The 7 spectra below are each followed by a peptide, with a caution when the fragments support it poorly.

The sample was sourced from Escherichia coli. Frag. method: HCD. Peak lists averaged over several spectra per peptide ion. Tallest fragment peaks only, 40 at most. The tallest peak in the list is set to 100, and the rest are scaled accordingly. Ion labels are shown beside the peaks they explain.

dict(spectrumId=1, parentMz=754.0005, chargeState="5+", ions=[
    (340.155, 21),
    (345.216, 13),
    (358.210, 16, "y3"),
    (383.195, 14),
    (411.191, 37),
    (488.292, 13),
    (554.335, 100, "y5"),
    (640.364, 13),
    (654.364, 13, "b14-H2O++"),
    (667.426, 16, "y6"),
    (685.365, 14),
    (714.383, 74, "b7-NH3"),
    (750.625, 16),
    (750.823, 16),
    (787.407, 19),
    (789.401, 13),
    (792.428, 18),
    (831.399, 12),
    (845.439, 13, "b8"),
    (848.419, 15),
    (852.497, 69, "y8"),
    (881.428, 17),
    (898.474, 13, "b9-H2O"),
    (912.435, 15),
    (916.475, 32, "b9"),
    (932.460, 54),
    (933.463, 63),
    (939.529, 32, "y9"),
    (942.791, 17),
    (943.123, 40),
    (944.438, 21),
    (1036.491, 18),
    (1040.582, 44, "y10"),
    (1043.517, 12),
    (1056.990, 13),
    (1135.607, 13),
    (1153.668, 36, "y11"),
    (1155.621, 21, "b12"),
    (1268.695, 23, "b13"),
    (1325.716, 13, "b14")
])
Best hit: SKTIATENAPAAIGPYVQGVDLGN(deam)MIITSGQIPVNPK
Chance of being right: 0.90
Organism: Escherichia coli

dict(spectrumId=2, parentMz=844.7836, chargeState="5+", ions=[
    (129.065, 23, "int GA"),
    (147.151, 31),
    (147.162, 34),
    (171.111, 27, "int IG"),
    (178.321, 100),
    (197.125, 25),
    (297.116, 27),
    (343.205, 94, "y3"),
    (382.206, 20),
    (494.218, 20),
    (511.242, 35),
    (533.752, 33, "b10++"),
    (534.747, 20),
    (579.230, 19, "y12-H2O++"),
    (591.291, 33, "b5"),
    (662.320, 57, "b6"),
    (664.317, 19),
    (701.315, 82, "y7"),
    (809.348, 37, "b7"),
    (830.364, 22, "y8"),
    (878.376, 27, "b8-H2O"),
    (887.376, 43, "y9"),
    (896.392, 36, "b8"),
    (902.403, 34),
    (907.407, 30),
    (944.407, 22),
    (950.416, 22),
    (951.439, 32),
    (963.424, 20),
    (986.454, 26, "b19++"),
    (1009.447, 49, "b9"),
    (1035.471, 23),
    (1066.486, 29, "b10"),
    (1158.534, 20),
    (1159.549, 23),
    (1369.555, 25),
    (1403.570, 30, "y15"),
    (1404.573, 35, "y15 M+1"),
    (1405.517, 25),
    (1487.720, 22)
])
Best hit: RFDTAAM(ox)SIGALSPEAHEALAEAM(ox)NSIGGNSNSGEGGEDPAR
Chance of being right: 0.90
Organism: Escherichia coli

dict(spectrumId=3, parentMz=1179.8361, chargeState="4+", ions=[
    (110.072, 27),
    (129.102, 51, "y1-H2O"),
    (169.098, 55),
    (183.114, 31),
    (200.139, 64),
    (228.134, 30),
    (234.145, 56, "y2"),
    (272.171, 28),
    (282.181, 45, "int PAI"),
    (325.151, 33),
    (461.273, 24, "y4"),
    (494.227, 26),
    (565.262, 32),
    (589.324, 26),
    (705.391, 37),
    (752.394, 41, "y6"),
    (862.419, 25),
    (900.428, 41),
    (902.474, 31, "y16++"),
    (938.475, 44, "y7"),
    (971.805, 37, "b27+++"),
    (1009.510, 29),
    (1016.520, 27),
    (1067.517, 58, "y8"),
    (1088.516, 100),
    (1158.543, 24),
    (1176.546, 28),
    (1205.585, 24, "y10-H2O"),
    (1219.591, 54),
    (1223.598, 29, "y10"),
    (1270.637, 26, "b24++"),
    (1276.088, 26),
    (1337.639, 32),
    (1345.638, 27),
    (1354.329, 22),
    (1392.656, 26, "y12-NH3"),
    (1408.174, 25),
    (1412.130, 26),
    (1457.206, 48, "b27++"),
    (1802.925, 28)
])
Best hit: SKPPFPATSGAWGKPTC(cam)VNNVETLC(cam)NVPAILAN(deam)GVEWYQNISK
Chance of being right: 0.25
Could also be: SKPPFPATSGAWGKPTC(cam)VNNVETLC(cam)N(deam)VPAILANGVEWYQNISK 0.15; SKPPFPATSGAWGKPTC(cam)VN(deam)NVETLC(cam)NVPAILANGVEWYQNISK 0.10; SKPPFPATSGAWGKPTC(cam)VNN(deam)VETLC(cam)NVPAILANGVEWYQNISK 0.10

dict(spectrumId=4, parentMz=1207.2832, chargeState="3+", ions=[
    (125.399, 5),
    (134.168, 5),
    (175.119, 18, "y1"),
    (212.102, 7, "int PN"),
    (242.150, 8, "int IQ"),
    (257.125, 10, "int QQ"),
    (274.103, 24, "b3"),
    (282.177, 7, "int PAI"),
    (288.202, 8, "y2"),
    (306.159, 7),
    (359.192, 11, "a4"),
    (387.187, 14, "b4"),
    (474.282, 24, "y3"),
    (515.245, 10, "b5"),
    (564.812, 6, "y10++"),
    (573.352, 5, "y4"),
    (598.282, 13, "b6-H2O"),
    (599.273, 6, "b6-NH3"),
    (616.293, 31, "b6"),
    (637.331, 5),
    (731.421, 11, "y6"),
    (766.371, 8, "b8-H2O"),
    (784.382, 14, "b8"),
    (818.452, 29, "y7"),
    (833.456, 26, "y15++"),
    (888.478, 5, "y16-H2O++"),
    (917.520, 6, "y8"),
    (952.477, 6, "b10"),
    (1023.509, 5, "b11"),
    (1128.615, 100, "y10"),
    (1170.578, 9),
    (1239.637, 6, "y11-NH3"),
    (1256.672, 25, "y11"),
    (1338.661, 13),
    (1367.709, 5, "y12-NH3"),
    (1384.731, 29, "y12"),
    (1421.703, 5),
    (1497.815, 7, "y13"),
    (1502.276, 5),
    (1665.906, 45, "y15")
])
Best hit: SADIQTPAPAAN(deam)TSISATQQPAIQQPNVSGTVWIR
Chance of being right: 0.99
Organism: Escherichia coli

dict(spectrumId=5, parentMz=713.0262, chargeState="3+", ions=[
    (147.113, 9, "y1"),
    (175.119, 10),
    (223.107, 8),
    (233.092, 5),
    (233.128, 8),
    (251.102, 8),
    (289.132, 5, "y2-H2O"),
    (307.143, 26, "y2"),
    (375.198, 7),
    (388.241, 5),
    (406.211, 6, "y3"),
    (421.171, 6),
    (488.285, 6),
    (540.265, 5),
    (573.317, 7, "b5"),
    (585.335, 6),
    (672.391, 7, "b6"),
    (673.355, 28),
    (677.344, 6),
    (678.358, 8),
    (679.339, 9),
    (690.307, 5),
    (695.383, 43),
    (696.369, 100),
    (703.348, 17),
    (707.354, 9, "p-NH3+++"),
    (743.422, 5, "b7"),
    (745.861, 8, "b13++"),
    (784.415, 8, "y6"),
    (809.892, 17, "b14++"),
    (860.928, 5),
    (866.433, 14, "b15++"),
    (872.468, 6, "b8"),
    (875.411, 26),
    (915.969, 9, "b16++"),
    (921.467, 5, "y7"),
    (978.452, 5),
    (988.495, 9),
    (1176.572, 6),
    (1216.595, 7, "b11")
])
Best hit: RMSVVVAENTEHHQLVC(cam)K
Chance of being right: 0.99
Organism: Escherichia coli

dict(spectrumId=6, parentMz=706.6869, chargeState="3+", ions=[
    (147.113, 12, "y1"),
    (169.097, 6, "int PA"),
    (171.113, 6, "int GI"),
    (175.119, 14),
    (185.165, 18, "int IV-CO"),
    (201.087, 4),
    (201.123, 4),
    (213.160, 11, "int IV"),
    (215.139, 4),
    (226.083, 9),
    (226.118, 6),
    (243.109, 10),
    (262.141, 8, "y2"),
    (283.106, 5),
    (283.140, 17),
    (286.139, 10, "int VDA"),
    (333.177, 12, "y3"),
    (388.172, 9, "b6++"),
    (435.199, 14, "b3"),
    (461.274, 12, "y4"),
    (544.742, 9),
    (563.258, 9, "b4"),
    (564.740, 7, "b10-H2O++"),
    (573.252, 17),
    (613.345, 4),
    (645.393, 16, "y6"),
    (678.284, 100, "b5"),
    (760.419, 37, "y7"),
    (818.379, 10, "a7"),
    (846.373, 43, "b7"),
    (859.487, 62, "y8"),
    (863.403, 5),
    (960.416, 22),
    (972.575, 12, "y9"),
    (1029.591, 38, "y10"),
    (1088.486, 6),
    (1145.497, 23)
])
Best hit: RYDQDPAN(deam)QGIVDALKADK
Chance of being right: 0.95
Could also be: RYDQDPANQ(deam)GIVDALKADK 0.05
Organism: Escherichia coli

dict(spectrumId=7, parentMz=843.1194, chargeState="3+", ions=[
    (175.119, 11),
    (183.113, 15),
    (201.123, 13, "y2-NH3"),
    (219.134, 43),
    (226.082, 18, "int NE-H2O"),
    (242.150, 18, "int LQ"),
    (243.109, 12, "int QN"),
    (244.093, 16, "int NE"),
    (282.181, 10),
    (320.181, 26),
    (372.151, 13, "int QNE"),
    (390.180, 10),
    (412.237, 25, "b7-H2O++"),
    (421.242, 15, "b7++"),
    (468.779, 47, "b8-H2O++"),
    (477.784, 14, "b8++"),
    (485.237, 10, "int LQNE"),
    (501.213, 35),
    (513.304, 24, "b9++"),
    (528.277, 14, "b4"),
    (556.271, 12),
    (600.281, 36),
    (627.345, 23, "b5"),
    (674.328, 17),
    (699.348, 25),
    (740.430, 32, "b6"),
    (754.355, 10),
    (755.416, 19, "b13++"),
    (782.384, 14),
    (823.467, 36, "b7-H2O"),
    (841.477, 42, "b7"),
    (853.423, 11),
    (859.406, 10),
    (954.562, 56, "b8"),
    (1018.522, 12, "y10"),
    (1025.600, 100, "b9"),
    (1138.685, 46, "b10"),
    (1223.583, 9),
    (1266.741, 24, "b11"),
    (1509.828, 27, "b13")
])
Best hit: RIEEVLTLALQNEPSGMQ(deam)VVTAK
Chance of being right: 0.70
Could also be: RIEEVLTLALQN(deam)EPSGMQVVTAK 0.20
Organism: Escherichia coli